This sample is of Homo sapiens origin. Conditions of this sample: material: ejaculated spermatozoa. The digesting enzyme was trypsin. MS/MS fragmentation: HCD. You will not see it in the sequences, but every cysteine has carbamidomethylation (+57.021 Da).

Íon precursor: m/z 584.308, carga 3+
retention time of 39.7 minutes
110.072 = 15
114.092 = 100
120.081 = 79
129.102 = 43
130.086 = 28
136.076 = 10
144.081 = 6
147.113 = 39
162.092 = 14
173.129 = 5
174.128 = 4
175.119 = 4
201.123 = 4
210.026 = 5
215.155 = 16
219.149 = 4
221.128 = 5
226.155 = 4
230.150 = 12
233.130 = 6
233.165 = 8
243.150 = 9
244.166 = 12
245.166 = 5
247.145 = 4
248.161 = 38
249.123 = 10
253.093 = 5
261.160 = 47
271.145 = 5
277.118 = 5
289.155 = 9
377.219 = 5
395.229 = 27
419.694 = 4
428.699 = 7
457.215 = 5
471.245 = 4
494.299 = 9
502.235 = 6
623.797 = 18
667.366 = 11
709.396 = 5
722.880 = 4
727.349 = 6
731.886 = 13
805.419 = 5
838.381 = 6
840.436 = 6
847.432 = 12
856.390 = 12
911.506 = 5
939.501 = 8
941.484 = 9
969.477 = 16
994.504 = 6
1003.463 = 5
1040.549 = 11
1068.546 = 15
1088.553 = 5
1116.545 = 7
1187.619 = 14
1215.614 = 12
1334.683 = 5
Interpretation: (ac)-VFEGNRPTNSIVFTK, 0.99
PTMs: acetylation on the N-terminus
Theoretical neutral mass: 1749.9050 Da
Share of listed intensity explained: 62%
Cleavages seen: 7 of 14
Protein match: Glucose-6-phosphate isomerase (GPI, P06744)
Assigned peaks: a1 = 114.092; F immonium = 120.081; y1-H2O = 129.102; y1-NH3 = 130.086; y1 = 147.113; int(SI-CO) = 173.129; int(SI) = 201.123; int(VF-CO) = 219.149; int(FT-CO) = 221.128; y2-H2O = 230.150; int(VF) = 247.145; y2 = 248.161; int(FT) = 249.123; a2 = 261.160; b2-H2O = 271.145; int(FE) = 277.118; b2 = 289.155; y3-H2O = 377.219; y3 = 395.229; int(EGNR) = 457.215; y4 = 494.299; y12++ = 667.366; y13-H2O++ = 722.880; b6-H2O = 727.349; y13++ = 731.886; y14++ = 805.419